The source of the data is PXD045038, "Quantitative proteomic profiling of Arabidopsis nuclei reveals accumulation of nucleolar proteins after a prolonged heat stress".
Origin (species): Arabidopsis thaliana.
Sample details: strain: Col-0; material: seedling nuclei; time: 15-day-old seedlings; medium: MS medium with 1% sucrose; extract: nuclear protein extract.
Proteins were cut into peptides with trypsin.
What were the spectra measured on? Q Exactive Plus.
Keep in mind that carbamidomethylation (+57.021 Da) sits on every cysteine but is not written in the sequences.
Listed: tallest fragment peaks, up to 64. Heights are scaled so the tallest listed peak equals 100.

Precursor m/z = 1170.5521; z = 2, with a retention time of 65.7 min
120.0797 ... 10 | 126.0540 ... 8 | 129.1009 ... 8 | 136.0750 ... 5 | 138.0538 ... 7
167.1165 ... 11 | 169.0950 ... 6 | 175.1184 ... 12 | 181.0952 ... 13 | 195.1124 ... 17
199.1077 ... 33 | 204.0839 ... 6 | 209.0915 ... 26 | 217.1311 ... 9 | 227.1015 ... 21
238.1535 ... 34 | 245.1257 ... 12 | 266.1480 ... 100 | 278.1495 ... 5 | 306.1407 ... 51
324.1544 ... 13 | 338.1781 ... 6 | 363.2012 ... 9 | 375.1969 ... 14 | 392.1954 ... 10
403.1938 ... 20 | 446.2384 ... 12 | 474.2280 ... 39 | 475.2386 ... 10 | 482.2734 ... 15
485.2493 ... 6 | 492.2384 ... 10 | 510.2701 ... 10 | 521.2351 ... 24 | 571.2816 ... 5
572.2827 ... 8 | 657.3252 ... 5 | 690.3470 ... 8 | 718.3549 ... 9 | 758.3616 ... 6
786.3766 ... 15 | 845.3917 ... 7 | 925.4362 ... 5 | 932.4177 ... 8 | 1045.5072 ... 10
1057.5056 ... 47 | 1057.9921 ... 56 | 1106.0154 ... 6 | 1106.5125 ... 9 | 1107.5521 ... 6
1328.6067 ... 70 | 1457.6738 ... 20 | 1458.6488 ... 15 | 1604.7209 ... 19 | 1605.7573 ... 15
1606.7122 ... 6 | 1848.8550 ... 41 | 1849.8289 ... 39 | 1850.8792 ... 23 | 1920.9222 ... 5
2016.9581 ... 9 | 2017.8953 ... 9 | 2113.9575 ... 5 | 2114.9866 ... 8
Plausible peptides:
- EPPPAPFFEPGELSSWSFYR 0.99
PTMs: none
Chemical formula: C113H150N24O31
Precursor mass error: -0.1 ppm
Matched intensity: 68%
Protein: Aquaporin PIP1-3 (PIP1-3, Q08733)
Order not shown by the fragments: P4-A5, P6-F7, P10-E12
Peak annotations:
175.12 → y1
338.18 → y2
485.25 → y3
572.28 → y4
758.36 → y5
845.39 → y6
932.42 → y7
1045.51 → y8
1328.61 → y11
1457.67 → y12
1604.72 → y13
1848.86 → y15
2016.96 → y17
1057.51 → y18++
1106.02 → y19++
227.10 → b2
324.15 → b3
492.24 → b5
209.09 → b2-H2O
306.14 → b3-H2O
403.19 → b4-H2O
474.23 → b5-H2O
571.28 → b6-H2O
718.35 → b7-H2O
199.11 → a2
167.12 → int(PP-CO)
169.10 → int(PA)
195.11 → int(PP)
217.13 → int(PF-CO)
245.13 → int(PF)
266.15 → int(PPA)
363.20 → int(PPPA)
392.20 → int(PFF)
510.27 → int(PPAPF)
521.24 → int(PFFE)
120.08 → imm. F
136.08 → imm. Y
1106.51 → y19++ iso1